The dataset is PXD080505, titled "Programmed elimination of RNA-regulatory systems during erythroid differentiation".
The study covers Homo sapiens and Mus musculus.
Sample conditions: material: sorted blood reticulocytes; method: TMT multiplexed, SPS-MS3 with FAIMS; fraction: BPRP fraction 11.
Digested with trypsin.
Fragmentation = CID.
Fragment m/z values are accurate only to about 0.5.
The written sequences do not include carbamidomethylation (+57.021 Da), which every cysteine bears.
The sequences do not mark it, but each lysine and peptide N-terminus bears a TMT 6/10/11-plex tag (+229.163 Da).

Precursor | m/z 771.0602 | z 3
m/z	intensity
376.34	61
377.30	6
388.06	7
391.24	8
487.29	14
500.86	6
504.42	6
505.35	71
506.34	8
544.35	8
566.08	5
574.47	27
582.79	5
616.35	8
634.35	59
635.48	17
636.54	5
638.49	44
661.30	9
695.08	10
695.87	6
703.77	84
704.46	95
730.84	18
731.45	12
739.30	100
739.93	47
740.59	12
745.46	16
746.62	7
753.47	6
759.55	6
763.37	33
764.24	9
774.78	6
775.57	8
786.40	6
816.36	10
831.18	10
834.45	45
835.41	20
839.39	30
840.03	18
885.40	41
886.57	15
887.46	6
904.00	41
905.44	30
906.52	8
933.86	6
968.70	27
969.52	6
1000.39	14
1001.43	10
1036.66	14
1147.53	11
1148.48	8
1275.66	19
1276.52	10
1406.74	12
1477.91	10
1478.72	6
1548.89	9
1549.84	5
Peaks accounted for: 739.30 b11++ | 703.77 b10++ | 505.35 y2 | 376.34 y1 | 634.35 y3 | 834.45 y5 | 638.49 b9++ | 885.40 b6 | 904.00 b14++ | 763.37 y4 | 905.44 y6 | 839.39 b13++ | 574.47 b8++ | 968.70 b15++ | 835.41 y5 isotope | 1275.66 b9 | 730.84 b11-H2O++ or b11-NH3++ | 635.48 y3 isotope | 745.46 y4-H2O | 886.57 b6 isotope | 1000.39 b7 | 1036.66 y7 | 487.29 y2-H2O | 1406.74 b10 | 1147.53 b8 or y8-NH3 | 816.36 y5-H2O | 1276.52 b9 isotope | 695.08 b10-H2O++ | 1001.43 b7 isotope | 1548.89 b12 | 764.24 y4 isotope | 506.34 y2 isotope | 616.35 y3-H2O | 544.35 b3 | 906.52 y6 isotope | 746.62 y4-H2O isotope | 500.86 b7++ | 774.78 b12++ | 377.30 y1 isotope | 1549.84 b12 isotope | 582.79 y8++
Best match: SNLNNIDFQMAAEEEK
ID confidence: confident
Modifications: only the fixed ones | Molecular formula: C93[13C]8H161N23[15N]2O34S | Calculated monoisotopic mass: 2310.1568 Da | Matched intensity: 76% | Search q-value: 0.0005 | Source protein: Adenylosuccinate lyase (Adsl, P54822) | Neutral mass: 2310.159 Da